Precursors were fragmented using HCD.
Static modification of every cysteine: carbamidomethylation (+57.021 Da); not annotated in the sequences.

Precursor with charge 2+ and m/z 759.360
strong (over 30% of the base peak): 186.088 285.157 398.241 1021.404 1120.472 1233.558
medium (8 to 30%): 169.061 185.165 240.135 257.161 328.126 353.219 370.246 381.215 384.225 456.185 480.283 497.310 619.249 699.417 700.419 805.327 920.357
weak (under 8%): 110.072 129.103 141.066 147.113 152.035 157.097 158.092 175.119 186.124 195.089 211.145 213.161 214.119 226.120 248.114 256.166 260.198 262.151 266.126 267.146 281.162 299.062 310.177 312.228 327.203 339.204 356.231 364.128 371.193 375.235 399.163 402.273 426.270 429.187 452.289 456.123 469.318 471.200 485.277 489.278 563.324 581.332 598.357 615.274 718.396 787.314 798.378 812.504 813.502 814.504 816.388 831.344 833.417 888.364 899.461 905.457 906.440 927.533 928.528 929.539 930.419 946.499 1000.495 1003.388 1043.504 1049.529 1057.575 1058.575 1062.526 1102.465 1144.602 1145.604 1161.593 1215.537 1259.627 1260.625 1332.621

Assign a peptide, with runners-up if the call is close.
ANVIVTDWYGAHGD, probability 0.99

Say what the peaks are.
- immonium H, 110.072
- a2, 158.092
- b2-17, 169.061
- internal VI-28, 185.165
- b2, 186.088
- internal NV-28, 186.124
- internal HG, 195.089
- internal VI, 213.161
- internal NV, 214.119
- a3, 257.161
- internal GAH, 266.126
- b3-18, 267.146
- b3, 285.157
- internal VIV, 312.228
- internal NVI, 327.203
- y3, 328.126
- a4, 370.246
- b4-17, 381.215
- b4, 398.241
- y4, 399.163
- internal NVIV, 426.270
- internal YGAH, 429.187
- y5, 456.185
- a5, 469.318
- b5-17, 480.283
- b5, 497.310
- b6-17, 581.332
- b6, 598.357
- y6, 619.249
- y7-18, 787.314
- y7, 805.327
- b8, 899.461
- y8, 920.357
- y9-18, 1003.388
- y9, 1021.404
- b9, 1062.526
- y10-18, 1102.465
- y10, 1120.472
- y11-18, 1215.537
- y11, 1233.558
- y12, 1332.621